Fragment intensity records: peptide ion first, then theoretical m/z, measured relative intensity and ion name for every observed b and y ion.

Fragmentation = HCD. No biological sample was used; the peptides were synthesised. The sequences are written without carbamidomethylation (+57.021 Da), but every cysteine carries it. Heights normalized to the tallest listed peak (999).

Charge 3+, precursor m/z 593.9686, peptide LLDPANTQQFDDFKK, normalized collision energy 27
147.113	30 y1
227.175	260 b2
275.208	20 y2
342.202	150 b3
422.276	50 y3
537.303	40 y4
578.785	10 y9^2
624.335	10 b6
635.807	60 y10^2
652.330	30 y5
671.325	70 y11^2
719.852	999 y12^2
777.365	889 y13^2
799.398	50 y6
833.907	150 y14^2
927.457	50 y7
1055.516	20 y8
1156.563	30 y9
1270.606	30 y10

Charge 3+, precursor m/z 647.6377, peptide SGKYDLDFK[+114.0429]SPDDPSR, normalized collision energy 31
145.061	20 b2
175.119	60 y1
262.151	10 y2
273.156	70 b3
343.659	380 y6^2
359.204	829 y3
387.175	100 y7^2
436.219	110 b4
474.231	250 y4
508.244	80 y8^2
551.246	140 b5
581.778	70 y9^2
584.785	50 b9^2
589.258	150 y5
628.301	60 b10^2
639.291	30 y10^2
664.330	150 b6
686.310	999 y6
695.833	10 y11^2
734.341	20 b12^2
773.342	919 y7
779.357	260 b7
791.855	10 b13^2
834.879	20 y13^2
926.425	200 b8
927.437	90 y15^2
1015.480	70 y8
1162.549	10 y9
1168.563	50 b9
1255.595	30 b10

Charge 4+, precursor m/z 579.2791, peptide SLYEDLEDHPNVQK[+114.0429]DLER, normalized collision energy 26
175.119	20 y1
201.123	300 b2
304.162	20 y2
364.187	20 b3
417.246	50 y3
493.229	30 b4
532.273	100 y4
569.620	70 y13^3
606.820	70 y9^2
607.962	120 y14^3
650.977	150 y15^3
675.350	70 y10^2
705.331	999 y16^3
732.863	110 y11^2
774.410	60 y5
797.384	210 y12^2
853.926	150 y13^2
911.440	859 y14^2
975.961	250 y15^2
1212.633	30 y9

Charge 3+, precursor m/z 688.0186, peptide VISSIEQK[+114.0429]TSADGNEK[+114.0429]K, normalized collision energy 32
147.113	230 y1
213.160	719 b2
389.251	350 y2
687.349	919 b12^2
689.358	579 y5
717.353	280 y11^2
772.881	370 b14^2
781.874	290 y12^2
804.385	509 y6
838.416	150 y13^2
875.422	500 y7
881.932	250 y14^2
925.448	969 y15^2
962.454	699 y8
1063.501	999 y9
1305.639	460 y10

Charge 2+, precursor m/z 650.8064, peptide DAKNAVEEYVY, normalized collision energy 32
182.081	949 y1
187.071	40 b2
281.150	470 y2
300.161	40 b6^2
315.166	60 b3
364.682	160 b7^2
429.209	270 b4
444.213	30 y3
500.246	180 b5
510.735	20 b9^2
573.255	20 y4
599.315	360 b6
728.357	290 b7
857.400	999 b8
1020.463	440 b9
1119.532	50 b10

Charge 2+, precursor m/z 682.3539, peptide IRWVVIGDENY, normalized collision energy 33
182.081	310 y1
270.192	110 b2
296.124	210 y2
456.272	70 b3
555.340	350 b4
654.409	999 b5
710.299	80 y6
767.493	889 b6
824.514	220 b7
939.541	679 b8
1068.584	480 b9
1182.627	180 b10

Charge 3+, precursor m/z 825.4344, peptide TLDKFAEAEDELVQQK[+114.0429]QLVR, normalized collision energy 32
175.119	709 y1
215.139	430 b2
274.187	310 y2
387.271	180 y3
515.330	470 y4
560.761	110 b10^2
605.329	140 b5
676.366	120 b6
757.468	559 y5
805.409	210 b7
876.446	170 b8
885.526	569 y6
1005.489	160 b9
1013.585	999 y7
1112.653	360 y8
1120.516	140 b10
1249.558	160 b11

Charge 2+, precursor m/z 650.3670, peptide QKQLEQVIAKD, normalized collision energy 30
257.161	166 b2
262.140	999 y2
333.177	895 y3
385.219	270 b3
446.261	479 y4
545.329	187 y5
583.848	208 b10^2
586.338	375 y10^2
627.346	146 b5
673.388	125 y6
802.430	458 y7
915.515	583 y8
967.557	166 b8
1038.594	166 b9
1043.573	770 y9